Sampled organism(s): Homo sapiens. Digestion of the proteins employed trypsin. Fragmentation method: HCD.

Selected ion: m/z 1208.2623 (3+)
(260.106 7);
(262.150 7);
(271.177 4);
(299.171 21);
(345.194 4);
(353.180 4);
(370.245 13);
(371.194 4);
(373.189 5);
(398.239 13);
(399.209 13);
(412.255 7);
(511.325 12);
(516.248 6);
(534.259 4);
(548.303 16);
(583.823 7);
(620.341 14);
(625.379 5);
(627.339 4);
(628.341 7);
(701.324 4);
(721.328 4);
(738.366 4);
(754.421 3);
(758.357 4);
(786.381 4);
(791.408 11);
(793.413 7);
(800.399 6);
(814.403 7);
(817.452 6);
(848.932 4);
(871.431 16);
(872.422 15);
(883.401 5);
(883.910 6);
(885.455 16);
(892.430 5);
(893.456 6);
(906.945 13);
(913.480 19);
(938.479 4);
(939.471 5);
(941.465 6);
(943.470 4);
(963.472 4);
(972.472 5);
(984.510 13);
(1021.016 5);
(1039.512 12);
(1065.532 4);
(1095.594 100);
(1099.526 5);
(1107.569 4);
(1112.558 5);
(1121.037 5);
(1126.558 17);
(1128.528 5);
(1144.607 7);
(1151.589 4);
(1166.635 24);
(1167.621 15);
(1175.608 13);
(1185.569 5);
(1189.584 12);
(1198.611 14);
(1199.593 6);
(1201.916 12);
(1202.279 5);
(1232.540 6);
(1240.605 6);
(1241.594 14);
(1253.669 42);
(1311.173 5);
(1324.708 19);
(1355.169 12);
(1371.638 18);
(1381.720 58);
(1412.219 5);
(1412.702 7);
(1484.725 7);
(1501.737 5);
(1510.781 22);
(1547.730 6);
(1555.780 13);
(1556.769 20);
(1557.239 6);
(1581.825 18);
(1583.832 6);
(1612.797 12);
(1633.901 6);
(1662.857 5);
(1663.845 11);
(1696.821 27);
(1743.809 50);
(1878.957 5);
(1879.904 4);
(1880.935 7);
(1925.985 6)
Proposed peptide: VAAGVLC[Carbamidomethyl]ELAQDKEAADAIDAEGASAPLMELLHSR selected as M+1 - 90%
Modifications: carbamidomethylation on C7
Theoretical neutral mass: 3620.7814 Da
Explained intensity: 60%
Protein: Junction plakoglobin (JUP, P14923)
Protein positions: 603-637
Protein's organism: Homo sapiens
Order not fixed by the main ion series: V1-G4, C7-E8, D12-E14, A16-D17, P27-L28, S34-R35
Peak labels: 262.15: y2+, 271.18: a4+, 299.17: b4+, 370.25: a5+, 371.19: ADAI internal, 373.19: VLC[Carbamidomethyl] internal, 398.24: b5+, 399.21: y3+, 511.33: b6+, 516.25: LC[Carbamidomethyl]EL internal, 548.30: y9++, 583.82: y10++, 625.38: y5+, 627.34: y11++, 754.42: y6+, 791.41: y15++, 800.40: b8+, 848.93: y16++, 871.43: b17++, 885.46: y7+, 906.95: b18++, 913.48: b9+, 963.47: b19++, 984.51: b10+, 1021.02: b20++, 1095.59: y9+, 1112.56: b11+, 1121.04: b22++, 1166.64: y10+, 1189.58: y23-NH3++, 1201.92: parent-H2O+++, 1202.28: parent-NH3+++, 1253.67: y11+, 1324.71: y12+, 1355.17: y26++, 1381.72: y13+, 1484.73: b14+, 1510.78: y14+, 1547.73: y29-NH3++, 1555.78: b15+, 1581.83: y15+, 1612.80: y30++, 1696.82: y16+, 1880.94: y18+, 1925.99: b19+